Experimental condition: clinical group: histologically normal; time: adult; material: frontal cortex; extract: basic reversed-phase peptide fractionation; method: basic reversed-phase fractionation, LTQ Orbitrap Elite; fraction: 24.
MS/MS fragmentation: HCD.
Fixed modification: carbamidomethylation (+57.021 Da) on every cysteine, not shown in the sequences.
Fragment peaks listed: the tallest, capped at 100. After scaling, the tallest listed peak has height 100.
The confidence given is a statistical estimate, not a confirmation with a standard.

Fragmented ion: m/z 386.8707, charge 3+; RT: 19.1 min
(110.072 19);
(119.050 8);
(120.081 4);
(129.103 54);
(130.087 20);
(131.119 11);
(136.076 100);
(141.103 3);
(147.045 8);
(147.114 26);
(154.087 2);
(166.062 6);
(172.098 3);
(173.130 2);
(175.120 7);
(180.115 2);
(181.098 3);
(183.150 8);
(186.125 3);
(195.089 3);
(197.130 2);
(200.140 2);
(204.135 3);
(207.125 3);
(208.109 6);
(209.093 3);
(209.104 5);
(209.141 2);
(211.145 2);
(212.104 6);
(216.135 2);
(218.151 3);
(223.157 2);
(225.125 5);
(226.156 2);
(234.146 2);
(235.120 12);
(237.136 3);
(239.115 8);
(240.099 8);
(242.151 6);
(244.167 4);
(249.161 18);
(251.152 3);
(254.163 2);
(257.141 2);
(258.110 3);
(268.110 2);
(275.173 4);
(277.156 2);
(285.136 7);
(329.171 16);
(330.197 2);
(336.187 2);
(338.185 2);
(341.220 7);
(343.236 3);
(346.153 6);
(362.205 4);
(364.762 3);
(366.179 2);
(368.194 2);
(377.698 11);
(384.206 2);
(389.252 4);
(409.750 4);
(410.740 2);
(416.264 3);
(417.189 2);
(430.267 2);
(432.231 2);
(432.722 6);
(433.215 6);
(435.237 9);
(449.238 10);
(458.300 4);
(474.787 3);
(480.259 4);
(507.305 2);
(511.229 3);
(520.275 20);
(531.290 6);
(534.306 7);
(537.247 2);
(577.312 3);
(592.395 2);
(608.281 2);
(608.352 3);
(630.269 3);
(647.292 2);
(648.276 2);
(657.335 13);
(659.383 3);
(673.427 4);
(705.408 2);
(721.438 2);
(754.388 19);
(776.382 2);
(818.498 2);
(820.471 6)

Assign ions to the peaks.
147.11	y(1)+
218.15	y(2)+
275.17	y(3)+
362.21	y(4)+
449.24	y(5)+
225.13	y(5)++
520.28	y(6)+
657.34	y(7)+
329.17	y(7)++
754.39	y(8)+
377.70	y(8)++
277.16	b(2)+
129.10	y(1)-H2O+
130.09	y(1)-NH3+
200.14	y(2)-H2O+
432.72	y(9)-H2O++
433.22	y(9)-NH3++
249.16	a(2)+
207.13	PH-CO internal
209.10	HA internal
235.12	PH internal
242.15	LQ internal
537.25	PHASSG internal
110.07	imm H
136.08	imm Y

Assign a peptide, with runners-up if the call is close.
YLQPHASSGAK [0.99]

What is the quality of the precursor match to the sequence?
Expected m/z 386.8683; deviation +6.3 ppm.

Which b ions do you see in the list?
b2.